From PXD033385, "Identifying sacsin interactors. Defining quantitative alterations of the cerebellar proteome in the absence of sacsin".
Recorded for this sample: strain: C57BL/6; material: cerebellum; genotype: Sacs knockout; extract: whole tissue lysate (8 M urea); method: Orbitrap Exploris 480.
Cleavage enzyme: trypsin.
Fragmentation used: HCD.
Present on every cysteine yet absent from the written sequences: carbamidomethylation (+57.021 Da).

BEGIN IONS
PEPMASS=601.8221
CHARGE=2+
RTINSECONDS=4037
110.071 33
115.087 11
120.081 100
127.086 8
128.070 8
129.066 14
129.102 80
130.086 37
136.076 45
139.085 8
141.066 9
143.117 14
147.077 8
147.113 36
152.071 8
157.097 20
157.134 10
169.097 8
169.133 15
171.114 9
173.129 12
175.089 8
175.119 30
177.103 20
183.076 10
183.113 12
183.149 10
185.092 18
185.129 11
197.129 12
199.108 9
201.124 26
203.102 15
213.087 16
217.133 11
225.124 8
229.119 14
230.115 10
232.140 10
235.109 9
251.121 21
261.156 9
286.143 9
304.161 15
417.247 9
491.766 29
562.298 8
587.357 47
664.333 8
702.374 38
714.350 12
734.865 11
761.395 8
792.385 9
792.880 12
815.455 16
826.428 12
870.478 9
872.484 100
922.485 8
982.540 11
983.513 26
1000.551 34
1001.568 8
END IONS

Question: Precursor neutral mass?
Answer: Subtract 1.00728 from the m/z and multiply the result by 2: 1201.630 Da.

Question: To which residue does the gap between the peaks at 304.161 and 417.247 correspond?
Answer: Taking the difference yields 113.086, in agreement with leucine or isoleucine (L/I), residue mass 113.084.

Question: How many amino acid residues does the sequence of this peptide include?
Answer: 11 residues in total.

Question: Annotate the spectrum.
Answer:
175.119: y1 +R
304.161: y2 +E
417.247: y3 +L
587.357: y5 +GL
702.374: y6 +D
815.455: y7 +L
872.484: y8 +G
1000.551: y9 +Q
203.102: b2 +TT
982.540: y9-H2O
983.513: y9-NH3
491.766: y9-H2O²⁺
185.092: b2-H2O

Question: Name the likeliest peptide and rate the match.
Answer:
- TTQGLDGLLER | 99%

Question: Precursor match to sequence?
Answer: Compared with the calculated m/z (601.8224), the error amounts to -0.5 ppm.